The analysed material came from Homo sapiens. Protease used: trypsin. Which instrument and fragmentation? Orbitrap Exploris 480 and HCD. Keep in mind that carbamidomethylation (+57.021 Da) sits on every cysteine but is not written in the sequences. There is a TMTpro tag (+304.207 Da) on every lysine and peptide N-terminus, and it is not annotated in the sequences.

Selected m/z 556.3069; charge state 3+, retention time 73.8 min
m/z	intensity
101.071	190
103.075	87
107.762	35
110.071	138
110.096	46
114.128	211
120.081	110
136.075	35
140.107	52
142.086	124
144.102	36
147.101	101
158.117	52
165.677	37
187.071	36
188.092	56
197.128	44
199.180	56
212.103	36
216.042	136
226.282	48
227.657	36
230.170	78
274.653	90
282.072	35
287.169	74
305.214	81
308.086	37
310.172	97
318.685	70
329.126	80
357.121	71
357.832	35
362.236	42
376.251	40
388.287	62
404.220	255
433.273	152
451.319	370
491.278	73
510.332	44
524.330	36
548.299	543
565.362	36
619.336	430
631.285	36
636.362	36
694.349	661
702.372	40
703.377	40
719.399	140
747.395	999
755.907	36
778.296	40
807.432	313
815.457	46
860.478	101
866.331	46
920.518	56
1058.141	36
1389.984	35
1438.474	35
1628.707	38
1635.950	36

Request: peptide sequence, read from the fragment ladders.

At charge 3+, a precursor m/z of 556.3069 gives a neutral mass of 1665.899 Da.

y-ion series, C-terminus onward, starting at 19.018 (water plus a proton):
y1 451.319: +432.301 = K(+304.21)
y2 694.349: +243.030 = Y(+79.97)
y3 807.432: +113.083 = L/I
y4 920.518: +113.086 = L/I
Taking the last y ion from MH+ leaves 746.39 = an unassigned stretch

b ladder, read from the N-terminal end, beginning with a proton (1.007):
b1 433.273: +432.266 = Q with the terminal +304.21
b2 548.299: +115.026 = D
b3 619.336: +71.037 = A
b4 747.395: +128.059 = Q
b5 860.478: +113.083 = L/I
End of the b ladder to MH+ - H2O: 788.42 = an unassigned stretch

The spectrum matches QDAQILY(+79.97)K, whose calculated mass is 1665.899 Da. Caveat: nothing in these steps tells L from I.

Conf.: 99%
Peak identities: 747.395 b4; 694.349 y2; 548.299 b2; 619.336 b3; 451.319 y1; 807.432 y3; 404.220 y3 2+; 101.071 immonium Q; 433.273 b1; 719.399 a4; 216.042 immonium Y(ph); 860.478 b5; 305.214 cleaved tag; 329.126 int LY(+79.97)-CO; 357.121 int LY(+79.97); 920.518 y4; 187.071 int DA; 136.075 immonium Y